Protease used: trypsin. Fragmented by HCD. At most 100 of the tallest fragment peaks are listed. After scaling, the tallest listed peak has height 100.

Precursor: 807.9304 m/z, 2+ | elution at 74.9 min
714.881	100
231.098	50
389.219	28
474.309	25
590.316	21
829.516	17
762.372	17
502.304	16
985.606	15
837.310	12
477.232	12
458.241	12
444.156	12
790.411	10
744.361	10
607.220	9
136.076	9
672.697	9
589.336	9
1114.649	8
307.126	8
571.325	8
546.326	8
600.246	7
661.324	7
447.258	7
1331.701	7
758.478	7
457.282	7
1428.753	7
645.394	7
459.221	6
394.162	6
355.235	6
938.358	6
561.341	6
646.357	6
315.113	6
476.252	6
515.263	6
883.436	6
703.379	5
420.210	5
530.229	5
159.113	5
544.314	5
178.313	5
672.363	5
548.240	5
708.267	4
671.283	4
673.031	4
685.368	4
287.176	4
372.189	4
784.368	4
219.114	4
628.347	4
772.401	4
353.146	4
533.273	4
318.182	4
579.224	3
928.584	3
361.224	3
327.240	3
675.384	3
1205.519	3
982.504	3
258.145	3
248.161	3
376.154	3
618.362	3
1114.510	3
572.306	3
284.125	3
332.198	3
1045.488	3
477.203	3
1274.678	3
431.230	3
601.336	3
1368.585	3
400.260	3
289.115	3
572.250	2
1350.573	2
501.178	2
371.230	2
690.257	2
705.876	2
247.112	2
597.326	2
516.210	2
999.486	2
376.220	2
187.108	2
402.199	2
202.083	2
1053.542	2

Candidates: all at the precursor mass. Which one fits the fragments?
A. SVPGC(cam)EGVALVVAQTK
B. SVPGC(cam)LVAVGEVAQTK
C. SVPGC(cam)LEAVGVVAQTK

The answer is SVPGC(cam)EGVALVVAQTK, option A. In terms of matched b and y ions, the counts are 15 for A, 10 for B and 11 for C.

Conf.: 0.99
Labelled peaks: 248.161 (y2), 376.220 (y3), 447.258 (y4), 546.326 (y5), 645.394 (y6), 758.478 (y7), 829.516 (y8), 928.584 (y9), 985.606 (y10), 1114.649 (y11), 1274.678 (y12), 1331.701 (y13), 1428.753 (y14), 714.881 (y14(2+)), 187.108 (b2), 705.876 (y14-H2O(2+)), 159.113 (a2), 315.113 (PGC(cam) internal), 444.156 (PGC(cam)E internal), 501.178 (PGC(cam)EG internal), 600.246 (PGC(cam)EGV internal)